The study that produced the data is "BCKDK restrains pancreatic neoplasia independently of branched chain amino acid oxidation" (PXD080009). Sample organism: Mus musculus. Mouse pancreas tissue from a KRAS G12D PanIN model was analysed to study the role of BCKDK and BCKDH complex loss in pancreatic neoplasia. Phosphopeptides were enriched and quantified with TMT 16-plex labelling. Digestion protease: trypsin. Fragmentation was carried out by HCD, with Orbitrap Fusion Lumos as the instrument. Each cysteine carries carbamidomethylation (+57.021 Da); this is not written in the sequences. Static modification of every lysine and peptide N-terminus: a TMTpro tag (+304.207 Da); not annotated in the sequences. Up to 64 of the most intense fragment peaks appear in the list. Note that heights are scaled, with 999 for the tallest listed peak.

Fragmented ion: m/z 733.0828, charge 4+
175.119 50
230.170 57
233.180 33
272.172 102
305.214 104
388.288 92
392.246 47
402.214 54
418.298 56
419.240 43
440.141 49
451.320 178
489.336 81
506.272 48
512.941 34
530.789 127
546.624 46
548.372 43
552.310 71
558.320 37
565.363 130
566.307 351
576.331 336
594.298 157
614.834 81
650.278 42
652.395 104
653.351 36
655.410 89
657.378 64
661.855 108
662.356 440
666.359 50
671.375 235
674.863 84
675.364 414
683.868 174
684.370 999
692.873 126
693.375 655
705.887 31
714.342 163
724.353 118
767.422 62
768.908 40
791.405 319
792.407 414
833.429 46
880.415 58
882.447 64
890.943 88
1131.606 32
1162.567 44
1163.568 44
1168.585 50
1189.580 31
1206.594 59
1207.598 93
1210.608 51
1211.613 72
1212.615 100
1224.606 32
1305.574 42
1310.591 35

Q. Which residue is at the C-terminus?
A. K, lysine.

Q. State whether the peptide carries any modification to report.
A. Reportable modification: yes; phosphorylation on S11 and phosphorylation on S13.

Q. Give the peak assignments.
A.
451.320  y1 +K
565.363  y2 +N
652.395  y3 +S
767.422  y4 +D
882.447  y5 +D
530.789  b7^2
1131.606  b8 +A
566.307  b8^2
614.834  b9^2 +P
671.375  b10^2 +L
705.887  b11-H3PO4^2
305.214  whole tag

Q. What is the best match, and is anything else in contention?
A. TARPNSEAPLS(ph)GS(ph)EDADDSNK [almost certain]

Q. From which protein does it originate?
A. Eukaryotic translation initiation factor 5B (Eif5b, Q05D44), residues 127 to 147.

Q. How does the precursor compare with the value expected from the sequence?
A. The error is -0.5 ppm, given a calculated m/z of 733.0832.

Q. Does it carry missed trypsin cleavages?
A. None present.

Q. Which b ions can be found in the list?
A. b7, b8, b9 and b10.